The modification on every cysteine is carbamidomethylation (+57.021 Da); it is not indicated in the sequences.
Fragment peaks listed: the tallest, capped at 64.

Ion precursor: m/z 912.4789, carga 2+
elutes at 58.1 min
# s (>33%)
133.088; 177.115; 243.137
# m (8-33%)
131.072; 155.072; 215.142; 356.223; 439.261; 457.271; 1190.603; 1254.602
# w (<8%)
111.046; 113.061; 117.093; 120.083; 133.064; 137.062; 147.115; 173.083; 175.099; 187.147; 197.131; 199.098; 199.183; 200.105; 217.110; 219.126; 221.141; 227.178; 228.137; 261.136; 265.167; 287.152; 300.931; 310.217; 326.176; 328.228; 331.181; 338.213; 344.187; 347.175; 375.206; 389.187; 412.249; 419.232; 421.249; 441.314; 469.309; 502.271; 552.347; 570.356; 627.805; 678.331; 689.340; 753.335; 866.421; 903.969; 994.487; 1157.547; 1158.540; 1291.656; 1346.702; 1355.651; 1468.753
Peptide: IELLTPYQINMDM(+15.99)VK, 55%; else IELLTPYQINM(+15.99)DMVK, 40%
The site of the modification is ambiguous.
Source protein: Ornithine carbamoyltransferase (argF, A0AAW8R9Z6)
Location: 247-261
Neutral mass: 1822.943 Da
Fragment assignments under the best match:
b(2)	243.137
b(3)	356.223
y(10)	1254.602
y(10)-CH4SO	1190.603
a(2)	215.142
ELLT internal	457.271
y(11)	1355.651
y(10)++	627.805
a(3)	328.228
y(6)	753.335
y(11)-CH4SO	1291.656
b(5)	570.356
PYQ internal	389.187
b(4)	469.309
b(5)-H2O	552.347
y(7)	866.421
a(4)	441.314
y(1)	147.115
y(11)++	678.331
y(8)	994.487
y(9) M+1	1158.540
y(9)	1157.547
y(6)-CH4SO	689.340
prec-NH3++	903.969
b(3)-H2O	338.213
PYQI internal	502.271

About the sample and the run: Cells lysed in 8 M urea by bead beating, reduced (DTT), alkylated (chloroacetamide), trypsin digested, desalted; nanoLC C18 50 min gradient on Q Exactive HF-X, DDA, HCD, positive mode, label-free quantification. Conditions of this sample: material: bacterial cells; medium: meat simulation medium; time: exponential growth phase. Digestion enzyme: trypsin. Instrument used: Q Exactive HF-X. Fragmentation used: HCD.